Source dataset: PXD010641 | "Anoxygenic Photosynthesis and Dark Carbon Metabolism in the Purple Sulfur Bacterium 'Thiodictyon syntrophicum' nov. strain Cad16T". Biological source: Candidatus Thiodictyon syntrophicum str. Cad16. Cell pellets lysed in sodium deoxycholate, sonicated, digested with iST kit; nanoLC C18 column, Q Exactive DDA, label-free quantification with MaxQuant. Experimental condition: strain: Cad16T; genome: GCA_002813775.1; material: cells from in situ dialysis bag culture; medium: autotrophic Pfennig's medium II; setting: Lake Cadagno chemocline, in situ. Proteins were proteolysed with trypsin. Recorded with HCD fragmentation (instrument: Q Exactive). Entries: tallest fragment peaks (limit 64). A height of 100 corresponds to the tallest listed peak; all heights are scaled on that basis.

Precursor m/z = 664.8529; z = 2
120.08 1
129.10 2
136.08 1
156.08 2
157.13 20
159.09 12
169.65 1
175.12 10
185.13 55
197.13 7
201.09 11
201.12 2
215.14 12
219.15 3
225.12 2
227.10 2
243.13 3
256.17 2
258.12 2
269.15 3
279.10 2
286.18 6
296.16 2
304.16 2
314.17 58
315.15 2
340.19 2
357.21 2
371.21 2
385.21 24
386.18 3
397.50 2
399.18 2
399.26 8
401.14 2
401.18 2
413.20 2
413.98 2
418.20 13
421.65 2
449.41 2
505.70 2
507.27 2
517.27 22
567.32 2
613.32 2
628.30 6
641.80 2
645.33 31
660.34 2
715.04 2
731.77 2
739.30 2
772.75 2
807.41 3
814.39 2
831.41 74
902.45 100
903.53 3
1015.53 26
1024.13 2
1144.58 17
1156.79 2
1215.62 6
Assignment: LAEIAWQVNER (near certain, 99%)
PTMs: none
Error: +2.1 ppm
Explained intensity: 87%
Cleavages seen: 10 of 10
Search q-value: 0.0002
Species: Candidatus Thiodictyon
Precursor neutral mass: 1327.691 Da
Residues the ladder does not order: none
Peak assignments: a2 (157.13); W immonium (159.09); y1 (175.12); b2 (185.13); internal AE (201.09); internal EI-CO (215.14); internal EI-H2O (225.12); internal EI (243.13); internal AW (258.12); a3 (286.18); b3-H2O (296.16); y2 (304.16); b3 (314.17); internal WQ (315.15); internal IAW (371.21); internal AEIA (385.21); internal AWQ (386.18); y3-NH3 (401.18); y3 (418.20); y4 (517.27); y5-NH3 (628.30); y5 (645.33); y6-NH3 (814.39); y6 (831.41); y7 (902.45); y8 (1015.53); y9 (1144.58); y10 (1215.62)